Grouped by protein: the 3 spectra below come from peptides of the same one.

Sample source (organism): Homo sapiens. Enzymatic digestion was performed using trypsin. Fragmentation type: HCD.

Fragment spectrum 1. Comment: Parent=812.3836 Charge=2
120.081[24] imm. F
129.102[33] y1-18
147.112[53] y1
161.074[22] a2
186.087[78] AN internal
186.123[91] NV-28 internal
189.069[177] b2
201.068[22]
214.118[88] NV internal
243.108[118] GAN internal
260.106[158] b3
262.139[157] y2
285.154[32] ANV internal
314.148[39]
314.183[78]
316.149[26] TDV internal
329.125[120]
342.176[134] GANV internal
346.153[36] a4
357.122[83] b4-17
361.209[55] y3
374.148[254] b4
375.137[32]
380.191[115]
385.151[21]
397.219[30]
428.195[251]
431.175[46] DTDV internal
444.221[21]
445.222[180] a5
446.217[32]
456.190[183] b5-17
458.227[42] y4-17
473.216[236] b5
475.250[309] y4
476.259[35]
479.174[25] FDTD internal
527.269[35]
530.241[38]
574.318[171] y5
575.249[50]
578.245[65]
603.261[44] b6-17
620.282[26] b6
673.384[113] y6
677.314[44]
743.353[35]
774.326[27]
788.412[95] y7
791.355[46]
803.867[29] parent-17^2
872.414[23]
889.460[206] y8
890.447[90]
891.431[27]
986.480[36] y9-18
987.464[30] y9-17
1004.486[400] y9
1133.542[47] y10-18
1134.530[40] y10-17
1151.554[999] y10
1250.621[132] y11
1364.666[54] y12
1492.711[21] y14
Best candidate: MGANVFDTDVVNVDK - near certain, 99%

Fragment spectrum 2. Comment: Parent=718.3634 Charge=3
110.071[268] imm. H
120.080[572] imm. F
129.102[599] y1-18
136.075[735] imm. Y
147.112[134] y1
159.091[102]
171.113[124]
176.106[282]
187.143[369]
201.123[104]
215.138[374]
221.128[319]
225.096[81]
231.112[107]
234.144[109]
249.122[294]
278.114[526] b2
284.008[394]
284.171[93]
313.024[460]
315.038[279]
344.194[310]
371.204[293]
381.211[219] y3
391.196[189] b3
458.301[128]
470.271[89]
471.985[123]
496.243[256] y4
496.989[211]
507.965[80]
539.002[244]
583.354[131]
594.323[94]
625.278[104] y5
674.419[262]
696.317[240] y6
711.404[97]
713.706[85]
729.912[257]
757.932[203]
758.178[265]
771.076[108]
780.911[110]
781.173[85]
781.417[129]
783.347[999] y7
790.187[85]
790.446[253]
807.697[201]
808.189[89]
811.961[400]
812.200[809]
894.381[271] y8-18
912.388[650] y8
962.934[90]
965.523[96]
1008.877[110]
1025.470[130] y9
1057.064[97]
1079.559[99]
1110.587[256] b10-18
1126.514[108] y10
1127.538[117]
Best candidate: YNLLAHTTLTLESAEDSFK - near certain, 99%

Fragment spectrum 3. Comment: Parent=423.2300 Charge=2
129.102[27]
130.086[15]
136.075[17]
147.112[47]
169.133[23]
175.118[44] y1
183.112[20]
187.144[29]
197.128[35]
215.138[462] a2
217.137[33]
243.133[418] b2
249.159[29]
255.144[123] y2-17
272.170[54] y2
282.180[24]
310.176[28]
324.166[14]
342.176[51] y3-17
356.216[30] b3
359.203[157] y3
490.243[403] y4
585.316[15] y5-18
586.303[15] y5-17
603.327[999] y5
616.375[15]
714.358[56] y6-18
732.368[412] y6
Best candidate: IEIMSPR - near certain, 99%

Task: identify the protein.
Rhotekin-2 (RTKN2, Q8IZC4).

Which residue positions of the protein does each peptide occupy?
MGANVFDTDVVNVDK (136-150), YNLLAHTTLTLESAEDSFK (233-251), IEIMSPR (408-414).

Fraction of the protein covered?
Coverage by residue: 41 of 609 (7%).